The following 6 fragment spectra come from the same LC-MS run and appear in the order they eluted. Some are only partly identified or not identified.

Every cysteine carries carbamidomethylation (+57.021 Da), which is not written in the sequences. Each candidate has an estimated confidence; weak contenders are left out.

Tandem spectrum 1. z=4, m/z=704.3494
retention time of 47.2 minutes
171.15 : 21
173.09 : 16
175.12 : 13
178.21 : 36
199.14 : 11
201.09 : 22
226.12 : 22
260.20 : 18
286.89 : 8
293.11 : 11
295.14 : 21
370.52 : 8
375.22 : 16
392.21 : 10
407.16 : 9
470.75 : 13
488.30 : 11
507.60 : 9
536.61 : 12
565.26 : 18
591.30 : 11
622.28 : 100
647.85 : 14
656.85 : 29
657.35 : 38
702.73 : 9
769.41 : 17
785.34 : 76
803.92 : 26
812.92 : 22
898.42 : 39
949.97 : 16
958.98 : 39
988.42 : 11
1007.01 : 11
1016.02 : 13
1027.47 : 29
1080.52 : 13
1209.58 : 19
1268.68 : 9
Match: ARKPADW[Oxidation]VITGTPQSYEIYGCMVR - long shot, 35%; ARKP[Oxidation]ADWVITGTPQSYEIYGCMVR - long shot, 5%
The doubt is over which residue is modified.
Peak labels (best match): 175.12 (y1), 226.12 (internal PQ), 293.11 (internal YE), 470.75 (b8++), 565.26 (y4), 622.28 (y5), 647.85 (b12-H2O++), 656.85 (b12++), 657.35 (b12++ isotope), 769.41 (b14++), 785.34 (y6), 803.92 (b15-H2O++), 812.92 (b15++), 898.42 (y7), 949.97 (b17-H2O++), 958.98 (b17++), 1007.01 (b18-NH3++), 1027.47 (y8)

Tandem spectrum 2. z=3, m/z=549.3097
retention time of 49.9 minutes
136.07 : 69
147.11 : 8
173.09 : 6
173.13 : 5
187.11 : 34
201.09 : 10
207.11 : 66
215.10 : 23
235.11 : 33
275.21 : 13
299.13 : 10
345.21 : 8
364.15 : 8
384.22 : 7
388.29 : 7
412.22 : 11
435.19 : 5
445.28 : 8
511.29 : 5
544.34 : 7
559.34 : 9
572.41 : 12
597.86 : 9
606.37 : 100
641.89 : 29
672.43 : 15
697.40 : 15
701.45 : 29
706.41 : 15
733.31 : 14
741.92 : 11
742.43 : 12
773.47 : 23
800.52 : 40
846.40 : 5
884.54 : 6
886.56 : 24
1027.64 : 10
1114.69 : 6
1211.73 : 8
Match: YAEAPSNIVEALVK[Methyl]K - toss-up, 40%
Peak labels: 136.07 (imm. Y), 147.11 (y1), 173.09 (internal AE-CO), 201.09 (internal AE), 207.11 (a2), 235.11 (b2), 299.13 (internal PSN), 364.15 (b3), 388.29 (y3), 412.22 (internal PSNI), 435.19 (b4), 511.29 (internal PSNIV), 572.41 (y5), 597.86 (y11-NH3++), 606.37 (y11++), 641.89 (y12++), 697.40 (y13-H2O++), 701.45 (y6), 706.41 (y13++), 733.31 (b7), 741.92 (y14++), 742.43 (y14++ isotope), 800.52 (y7), 846.40 (b8), 1027.64 (y9), 1114.69 (y10), 1211.73 (y11)

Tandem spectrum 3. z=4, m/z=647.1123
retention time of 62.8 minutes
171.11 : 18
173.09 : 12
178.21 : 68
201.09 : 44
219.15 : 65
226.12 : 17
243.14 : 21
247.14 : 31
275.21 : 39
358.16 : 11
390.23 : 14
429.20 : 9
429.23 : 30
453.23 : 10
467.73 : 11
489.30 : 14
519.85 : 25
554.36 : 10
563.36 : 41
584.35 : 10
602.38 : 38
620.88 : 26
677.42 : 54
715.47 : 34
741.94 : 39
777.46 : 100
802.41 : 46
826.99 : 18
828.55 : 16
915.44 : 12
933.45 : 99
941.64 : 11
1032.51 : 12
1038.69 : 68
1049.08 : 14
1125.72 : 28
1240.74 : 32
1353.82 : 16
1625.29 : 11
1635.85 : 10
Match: FVNKPDTMVAELEGP[Oxidation]LLLLVDKK - near certain, 99%
Peak labels: 171.11 (internal VA), 173.09 (internal AE-CO), 201.09 (internal AE), 219.15 (a2), 243.14 (internal NK), 247.14 (b2), 275.21 (y2), 390.23 (y3), 429.20 (internal ELEG), 489.30 (y4), 602.38 (y5), 620.88 (y11++), 677.42 (y12++), 715.47 (y6), 741.94 (y13++), 777.46 (y14++), 802.41 (b7), 826.99 (y15++), 828.55 (y7), 915.44 (b8-H2O), 933.45 (b8), 941.64 (y8), 1032.51 (b9), 1240.74 (y11), 1353.82 (y12)

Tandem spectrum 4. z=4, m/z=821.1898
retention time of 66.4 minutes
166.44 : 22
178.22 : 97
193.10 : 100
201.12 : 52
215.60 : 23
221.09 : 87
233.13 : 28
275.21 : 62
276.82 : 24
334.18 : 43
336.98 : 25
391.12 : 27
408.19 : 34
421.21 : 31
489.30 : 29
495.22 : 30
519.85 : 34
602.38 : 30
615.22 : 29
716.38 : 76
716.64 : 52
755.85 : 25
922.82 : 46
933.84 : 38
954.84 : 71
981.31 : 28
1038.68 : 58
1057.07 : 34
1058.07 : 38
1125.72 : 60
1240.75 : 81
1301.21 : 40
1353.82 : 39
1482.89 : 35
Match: none found

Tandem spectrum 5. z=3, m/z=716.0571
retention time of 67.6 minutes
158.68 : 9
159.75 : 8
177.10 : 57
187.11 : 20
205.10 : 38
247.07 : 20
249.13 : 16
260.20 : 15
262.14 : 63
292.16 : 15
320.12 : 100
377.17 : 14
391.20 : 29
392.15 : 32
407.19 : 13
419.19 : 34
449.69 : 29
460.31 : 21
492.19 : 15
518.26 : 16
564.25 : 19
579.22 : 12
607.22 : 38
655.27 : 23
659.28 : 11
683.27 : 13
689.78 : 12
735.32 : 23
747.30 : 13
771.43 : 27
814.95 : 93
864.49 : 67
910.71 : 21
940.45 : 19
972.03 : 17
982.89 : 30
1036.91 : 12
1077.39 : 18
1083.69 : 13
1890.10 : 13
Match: GFDVVSGGTQN[Deamidated]HLFLLSLIK - toss-up, 60%; GFDVVSGGTQ[Deamidated]NHLFLLSLIK - long shot, 30%
The doubt is over which residue is modified.
Peak labels (best match): 177.10 (a2), 187.11 (internal VS), 205.10 (b2), 260.20 (y2), 320.12 (b3), 391.20 (a4), 419.19 (b4), 460.31 (y4), 518.26 (b5), 771.43 (y14++), 814.95 (y15++), 864.49 (y16++), 1083.69 (y9)

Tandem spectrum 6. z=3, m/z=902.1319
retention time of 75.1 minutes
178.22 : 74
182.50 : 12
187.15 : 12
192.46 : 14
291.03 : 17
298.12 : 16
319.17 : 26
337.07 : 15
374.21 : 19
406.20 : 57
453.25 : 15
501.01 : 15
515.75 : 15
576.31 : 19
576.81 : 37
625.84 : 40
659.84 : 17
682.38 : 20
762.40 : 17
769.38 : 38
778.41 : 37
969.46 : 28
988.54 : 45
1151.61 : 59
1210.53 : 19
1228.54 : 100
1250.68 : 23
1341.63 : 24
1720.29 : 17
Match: PGQPVEVAPIYVLLGSDEASYISGSR - very likely, 90%
Peak labels: 319.17 (y3), 374.21 (internal PIY), 406.20 (y4), 769.38 (y7), 778.41 (b8), 969.46 (y9), 988.54 (b10), 1151.61 (b11), 1210.53 (y12-H2O), 1228.54 (y12), 1250.68 (b12), 1341.63 (y13)

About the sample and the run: Proteolysis was carried out with trypsin. The instrument in this experiment was Orbitrap Fusion Lumos; ions were fragmented by HCD.